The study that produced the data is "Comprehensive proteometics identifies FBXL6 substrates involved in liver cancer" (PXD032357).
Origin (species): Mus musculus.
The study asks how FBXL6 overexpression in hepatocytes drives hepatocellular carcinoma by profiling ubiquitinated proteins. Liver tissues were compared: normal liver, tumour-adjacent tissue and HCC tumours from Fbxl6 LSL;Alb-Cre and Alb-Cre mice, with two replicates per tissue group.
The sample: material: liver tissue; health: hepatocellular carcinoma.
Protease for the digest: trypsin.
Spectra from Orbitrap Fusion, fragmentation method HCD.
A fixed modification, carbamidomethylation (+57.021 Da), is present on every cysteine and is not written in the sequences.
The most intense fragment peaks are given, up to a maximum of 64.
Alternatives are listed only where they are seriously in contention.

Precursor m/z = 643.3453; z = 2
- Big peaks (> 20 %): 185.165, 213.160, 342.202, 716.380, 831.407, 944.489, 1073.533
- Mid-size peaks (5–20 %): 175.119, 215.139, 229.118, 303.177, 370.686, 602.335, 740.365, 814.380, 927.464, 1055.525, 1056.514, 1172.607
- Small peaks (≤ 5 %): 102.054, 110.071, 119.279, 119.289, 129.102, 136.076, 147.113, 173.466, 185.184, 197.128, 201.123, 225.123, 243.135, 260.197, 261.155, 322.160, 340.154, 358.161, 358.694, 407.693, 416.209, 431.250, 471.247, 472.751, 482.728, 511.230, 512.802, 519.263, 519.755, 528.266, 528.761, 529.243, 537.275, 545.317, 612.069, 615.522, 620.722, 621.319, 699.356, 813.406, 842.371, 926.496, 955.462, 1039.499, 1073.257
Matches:
1) LVEIDNGK[+114.0429]QR: 99%
Monoisotopic mass: 1284.6786 Da; Precursor mass error: -2.0 ppm; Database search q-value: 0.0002; Protein match: Prelamin-A/C (Lmna, P48678); Species: Mus musculus; Residues the ladder does not order: none
Fragment assignments: immonium E at 102.05; y1 at 175.12; a2 at 185.17; VE-CO internal at 201.12; b2 at 213.16; EI-CO internal at 215.14; EI-H2O internal at 225.12; VE internal at 229.12; EI internal at 243.14; y2 at 303.18; b3 at 342.20; EID internal at 358.16; y5 2+ at 358.69; y6-NH3 2+ at 407.69; y6 2+ at 416.21; y7 2+ at 472.75; y8-H2O 2+ at 528.27; y8-NH3 2+ at 528.76; y8 2+ at 537.28; y3 at 545.32; y4 at 602.34; y5-NH3 at 699.36; y5 at 716.38; y6-H2O at 813.41; y6-NH3 at 814.38; y6 at 831.41; y7-NH3 at 927.46; y7 at 944.49; y8-H2O at 1055.53; y8-NH3 at 1056.51; y8 at 1073.53; y9 at 1172.61